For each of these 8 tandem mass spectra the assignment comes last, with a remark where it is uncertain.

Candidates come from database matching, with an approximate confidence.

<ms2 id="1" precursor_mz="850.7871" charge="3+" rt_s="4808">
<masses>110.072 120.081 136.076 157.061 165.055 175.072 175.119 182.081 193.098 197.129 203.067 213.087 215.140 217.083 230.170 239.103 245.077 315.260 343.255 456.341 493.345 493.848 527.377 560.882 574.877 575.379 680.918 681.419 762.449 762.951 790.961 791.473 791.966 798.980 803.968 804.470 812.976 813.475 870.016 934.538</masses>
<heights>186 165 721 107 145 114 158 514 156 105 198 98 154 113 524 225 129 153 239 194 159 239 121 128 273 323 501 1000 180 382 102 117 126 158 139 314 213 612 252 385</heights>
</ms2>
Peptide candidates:
- (tmt)-ILATK(tmt)YPDYTIEISDEGY picked at isotope +1: secure, 99%
Mods: a TMT 6/10/11-plex tag on the N-terminus and a TMT 6/10/11-plex tag on K5; Measured neutral mass: 2549.339 Da (M+1 peak)
Fragment matches:
| m/z | ion |
|---|---|
| 136.08 | imm Y |
| 182.08 | y(1) |
| 230.17 | intact tag |
| 239.10 | y(2) |
| 315.26 | a(1) |
| 343.26 | b(1) |
| 456.34 | b(2) |
| 493.35 | b(5)^2+ |
| 493.85 | b(5)^2+ iso1 |
| 527.38 | b(3) |
| 574.88 | b(6)^2+ |
| 575.38 | b(6)^2+ iso1 |
| 680.92 | b(8)^2+ |
| 681.42 | b(8)^2+ iso1 |
| 762.45 | b(9)^2+ |
| 762.95 | b(9)^2+ iso1 |
| 803.97 | b(10)-18^2+ |
| 804.47 | b(10)-18^2+ iso1 |
| 812.98 | b(10)^2+ |
| 813.48 | b(10)^2+ iso1 |

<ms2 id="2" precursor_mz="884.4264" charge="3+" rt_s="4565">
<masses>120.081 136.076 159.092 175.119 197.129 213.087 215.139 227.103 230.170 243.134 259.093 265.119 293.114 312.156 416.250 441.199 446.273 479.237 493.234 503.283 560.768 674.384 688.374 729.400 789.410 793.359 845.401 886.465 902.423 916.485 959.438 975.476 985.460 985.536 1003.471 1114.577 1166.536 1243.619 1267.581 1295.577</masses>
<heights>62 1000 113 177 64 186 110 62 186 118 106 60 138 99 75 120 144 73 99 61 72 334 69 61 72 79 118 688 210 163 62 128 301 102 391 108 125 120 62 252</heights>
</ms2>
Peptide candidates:
- (tmt)-WSTD(-h2o)GSGTYEIEEVPDVELGTR: favoured, 65%
- (tmt)-WST(-h2o)DGSGTYEIEEVPDVELGTR: outside chance, 10%
- (tmt)-WSTDGS(-h2o)GTYEIEEVPDVELGTR: outside chance, 10%
Measured neutral mass: 2650.257 Da
Fragment matches (top candidate):
| m/z | ion |
|---|---|
| 136.08 | imm Y |
| 159.09 | imm W |
| 175.12 | y(1) |
| 197.13 | internal VP |
| 213.09 | internal PD |
| 215.14 | internal EI-28 |
| 230.17 | intact tag |
| 243.13 | internal EI |
| 259.09 | internal EE |
| 265.12 | internal TY |
| 293.11 | internal YE |
| 312.16 | internal VPD |
| 416.25 | b(1) |
| 441.20 | internal EVPD |
| 446.27 | y(4) |
| 503.28 | b(2) |
| 674.38 | y(6) |
| 789.41 | y(7) |
| 845.40 | b(6) |
| 886.47 | y(8) |
| 902.42 | b(7) |
| 975.48 | a(8) |
| 985.46 | b(8)-18 |
| 985.54 | y(9) |
| 1003.47 | b(8) |
| 1114.58 | y(10) |
| 1166.54 | b(9) |
| 1243.62 | y(11) |
| 1267.58 | a(10) |
| 1295.58 | b(10) |

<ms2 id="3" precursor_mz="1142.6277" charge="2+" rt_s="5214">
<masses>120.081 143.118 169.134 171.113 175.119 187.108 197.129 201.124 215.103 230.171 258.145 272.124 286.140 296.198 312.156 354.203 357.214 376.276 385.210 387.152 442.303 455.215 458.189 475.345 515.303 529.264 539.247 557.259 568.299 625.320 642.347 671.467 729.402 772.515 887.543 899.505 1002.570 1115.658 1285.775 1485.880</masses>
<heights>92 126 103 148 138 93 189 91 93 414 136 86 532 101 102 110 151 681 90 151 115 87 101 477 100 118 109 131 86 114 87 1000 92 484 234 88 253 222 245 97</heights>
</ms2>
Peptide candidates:
- IGDVDGIESLGLLDDTPVVK(tmt): secure, 99%
Mods: a TMT 6/10/11-plex tag on K20; Error: -0.2 ppm; Measured neutral mass: 2283.241 Da
Fragment matches:
| m/z | ion |
|---|---|
| 143.12 | a(2) |
| 169.13 | internal PV-28 |
| 171.11 | b(2) |
| 187.11 | internal DV-28 |
| 197.13 | internal PV |
| 201.12 | internal SL |
| 215.10 | internal DV |
| 230.17 | intact tag |
| 258.15 | a(3) |
| 272.12 | internal GDV |
| 286.14 | b(3) |
| 296.20 | internal PVV |
| 357.21 | a(4) |
| 376.28 | y(1) |
| 385.21 | b(4) |
| 387.15 | internal GDVD |
| 475.35 | y(2) |
| 529.26 | a(6) |
| 539.25 | b(6)-18 |
| 557.26 | b(6) |
| 671.47 | y(4) |
| 772.52 | y(5) |
| 887.54 | y(6) |
| 1002.57 | y(7) |
| 1115.66 | y(8) |
| 1485.88 | y(12) |

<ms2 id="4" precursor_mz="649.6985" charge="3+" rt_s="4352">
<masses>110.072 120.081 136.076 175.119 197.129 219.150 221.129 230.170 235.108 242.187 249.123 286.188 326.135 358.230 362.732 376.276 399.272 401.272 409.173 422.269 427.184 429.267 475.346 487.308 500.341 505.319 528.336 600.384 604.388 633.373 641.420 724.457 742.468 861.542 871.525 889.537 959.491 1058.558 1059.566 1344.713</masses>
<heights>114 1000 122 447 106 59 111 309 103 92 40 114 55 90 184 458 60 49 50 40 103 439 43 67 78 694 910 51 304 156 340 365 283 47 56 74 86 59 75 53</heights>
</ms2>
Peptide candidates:
- (tmt)-GAAVITFVD(-h2o)EEVEK(tmt): favoured, 70%
- (tmt)-GAAVITFVDEE(-h2o)VEK(tmt): outside chance, 10%
- (tmt)-GAAVITFVDE(-h2o)EVEK(tmt): outside chance, 10%
Measured neutral mass: 1946.074 Da
Fragment matches (top candidate):
| m/z | ion |
|---|---|
| 120.08 | imm F |
| 221.13 | internal TF-28 |
| 230.17 | intact tag |
| 249.12 | internal TF |
| 326.14 | internal VD(-h2o)E |
| 358.23 | b(2) |
| 376.28 | y(1) |
| 401.27 | a(3) |
| 429.27 | b(3) |
| 487.31 | y(2)-18 |
| 500.34 | a(4) |
| 505.32 | y(2) |
| 528.34 | b(4) |
| 604.39 | y(3) |
| 641.42 | b(5) |
| 724.46 | b(6)-18 |
| 742.47 | b(6) |
| 861.54 | a(7) |
| 871.53 | b(7)-18 |
| 889.54 | b(7) |
| 959.49 | y(6) |
| 1058.56 | y(7) |
| 1059.57 | y(7) iso1 |

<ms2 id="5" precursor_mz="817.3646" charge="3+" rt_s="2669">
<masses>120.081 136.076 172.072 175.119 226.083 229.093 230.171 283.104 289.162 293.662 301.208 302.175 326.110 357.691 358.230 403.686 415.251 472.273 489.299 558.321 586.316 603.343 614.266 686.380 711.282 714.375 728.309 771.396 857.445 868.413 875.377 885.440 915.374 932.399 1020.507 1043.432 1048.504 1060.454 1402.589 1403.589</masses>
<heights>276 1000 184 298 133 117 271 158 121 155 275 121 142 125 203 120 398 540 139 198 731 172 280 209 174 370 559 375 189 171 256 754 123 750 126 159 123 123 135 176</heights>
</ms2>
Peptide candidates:
- (tmt)-AGGGNQGNYGGNNQGFNNGGN(-nh3)NR: outside chance, 30%
- (tmt)-AGGGNQGNYGGNNQGFNN(-nh3)GGNNR: outside chance, 30%
- (tmt)-AGGGNQGNYGGNNQGFN(-nh3)NGGNNR: outside chance, 10%
Measured neutral mass: 2449.072 Da
Fragment matches (top candidate):
| m/z | ion |
|---|---|
| 120.08 | imm F |
| 136.08 | imm Y |
| 172.07 | internal GN |
| 175.12 | y(1) |
| 229.09 | internal NN |
| 230.17 | intact tag |
| 289.16 | y(2) |
| 301.21 | b(1) |
| 326.11 | internal NGGN(-nh3) |
| 358.23 | b(2) |
| 415.25 | b(3) |
| 472.27 | b(4) |
| 558.32 | a(5) |
| 586.32 | b(5) |
| 614.27 | y(6) |
| 686.38 | a(6) |
| 711.28 | y(7)-17 |
| 714.38 | b(6) |
| 728.31 | y(7) |
| 771.40 | b(7) |
| 857.45 | a(8) |
| 868.41 | b(8)-17 |
| 875.38 | y(8) |
| 885.44 | b(8) |
| 915.37 | y(9)-17 |
| 932.40 | y(9) |
| 1020.51 | a(9) |
| 1043.43 | y(10)-17 |
| 1048.50 | b(9) |
| 1060.45 | y(10) |
| 1402.59 | y(14) |
| 1403.59 | y(14) iso1 |

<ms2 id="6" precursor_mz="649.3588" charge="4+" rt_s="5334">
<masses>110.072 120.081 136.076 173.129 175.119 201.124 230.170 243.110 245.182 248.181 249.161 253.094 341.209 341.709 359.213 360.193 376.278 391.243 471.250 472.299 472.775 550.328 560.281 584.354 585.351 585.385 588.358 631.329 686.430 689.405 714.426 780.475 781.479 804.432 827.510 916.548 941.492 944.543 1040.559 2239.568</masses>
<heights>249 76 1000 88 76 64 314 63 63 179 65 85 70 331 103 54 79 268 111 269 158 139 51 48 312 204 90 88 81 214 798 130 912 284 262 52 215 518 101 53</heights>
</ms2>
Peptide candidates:
- (tmt)-ELIEIVNQGESIVHDTET(-h2o)K(tmt): uncertain, 45%
- (tmt)-ELIEIVNQGESIVHDT(-h2o)ETK(tmt): outside chance, 20%
- (tmt)-ELIEIVNQGESIVHDTE(-h2o)TK(tmt): outside chance, 20%
Measured neutral mass: 2593.406 Da
Fragment matches (top candidate):
| m/z | ion |
|---|---|
| 110.07 | imm H |
| 230.17 | intact tag |
| 359.21 | b(1) |
| 376.28 | y(1) |
| 471.25 | y(6)^2+ |
| 472.30 | b(2) |
| 585.39 | b(3) |
| 588.36 | y(3) |
| 686.43 | a(4) |
| 689.41 | y(4) |
| 714.43 | b(4) |
| 804.43 | y(5) |
| 827.51 | b(5) |
| 941.49 | y(6) |
| 1040.56 | y(7) |

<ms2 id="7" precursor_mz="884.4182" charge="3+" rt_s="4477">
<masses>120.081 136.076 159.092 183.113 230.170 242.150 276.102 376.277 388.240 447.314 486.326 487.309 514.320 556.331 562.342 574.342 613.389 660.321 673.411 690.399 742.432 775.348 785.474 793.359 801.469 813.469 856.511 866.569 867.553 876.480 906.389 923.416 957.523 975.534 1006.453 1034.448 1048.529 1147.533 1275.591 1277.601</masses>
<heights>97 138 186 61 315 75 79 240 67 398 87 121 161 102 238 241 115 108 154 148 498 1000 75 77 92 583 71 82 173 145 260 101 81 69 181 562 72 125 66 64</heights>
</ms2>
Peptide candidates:
- (tmt)-FD(-h2o)GEDMQIQVDNGDWQDAK(tmt): favoured, 75%
- (tmt)-FDGE(-h2o)DMQIQVDNGDWQDAK(tmt): outside chance, 10%
Measured neutral mass: 2650.233 Da
Fragment matches (top candidate):
| m/z | ion |
|---|---|
| 120.08 | imm F |
| 159.09 | imm W |
| 230.17 | intact tag |
| 242.15 | internal QI |
| 376.28 | y(1) |
| 447.31 | y(2) |
| 562.34 | y(3) |
| 660.32 | b(4) |
| 690.40 | y(4) |
| 775.35 | b(5) |
| 876.48 | y(5) |
| 906.39 | b(6) |
| 1006.45 | a(7) |
| 1034.45 | b(7) |
| 1048.53 | y(7) |
| 1147.53 | b(8) |
| 1275.59 | b(9) |
| 1277.60 | y(9) |

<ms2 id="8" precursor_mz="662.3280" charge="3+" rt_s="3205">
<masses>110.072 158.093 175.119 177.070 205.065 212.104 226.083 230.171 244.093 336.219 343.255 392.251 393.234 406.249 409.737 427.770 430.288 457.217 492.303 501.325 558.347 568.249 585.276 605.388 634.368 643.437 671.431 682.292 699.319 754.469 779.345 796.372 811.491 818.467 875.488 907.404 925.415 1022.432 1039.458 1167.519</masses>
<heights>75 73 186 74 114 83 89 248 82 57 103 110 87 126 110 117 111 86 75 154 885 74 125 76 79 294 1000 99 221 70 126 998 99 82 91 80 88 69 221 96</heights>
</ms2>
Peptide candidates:
- (tmt)-LSAGLM(ox)GANEPNQD(-h2o)GQR: probable, 85%
Mods: a TMT 6/10/11-plex tag on the N-terminus, oxidation on M6 and dehydration on D14; Error: -0.7 ppm; Measured neutral mass: 1983.962 Da
Fragment matches:
| m/z | ion |
|---|---|
| 158.09 | y(1)-17 |
| 175.12 | y(1) |
| 177.07 | internal M(ox)G-28 |
| 205.07 | internal M(ox)G |
| 212.10 | internal PN |
| 226.08 | internal QD(-h2o) |
| 230.17 | intact tag |
| 244.09 | internal NE |
| 343.26 | b(1) |
| 430.29 | b(2) |
| 457.22 | y(4) |
| 501.33 | b(3) |
| 558.35 | b(4) |
| 568.25 | y(5)-17 |
| 585.28 | y(5) |
| 643.44 | a(5) |
| 671.43 | b(5) |
| 682.29 | y(6)-17 |
| 699.32 | y(6) |
| 754.47 | b(6)-64 |
| 779.35 | y(7)-17 |
| 796.37 | y(7) |
| 811.49 | b(7)-64 |
| 818.47 | b(6) |
| 875.49 | b(7) |
| 907.40 | y(8)-18 |
| 925.42 | y(8) |
| 1022.43 | y(9)-17 |
| 1039.46 | y(9) |
| 1167.52 | y(11) |

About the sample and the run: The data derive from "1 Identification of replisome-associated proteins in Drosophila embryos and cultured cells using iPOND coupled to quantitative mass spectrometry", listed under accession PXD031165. Sample organism: Drosophila melanogaster. Experimental condition: extract: iPOND streptavidin pull-down of EdU-labelled nascent chromatin; multiplexed conditions: EdU pulse and thymidine chase replicates. Enzymatic digestion was performed using trypsin. The data were collected using HCD fragmentation.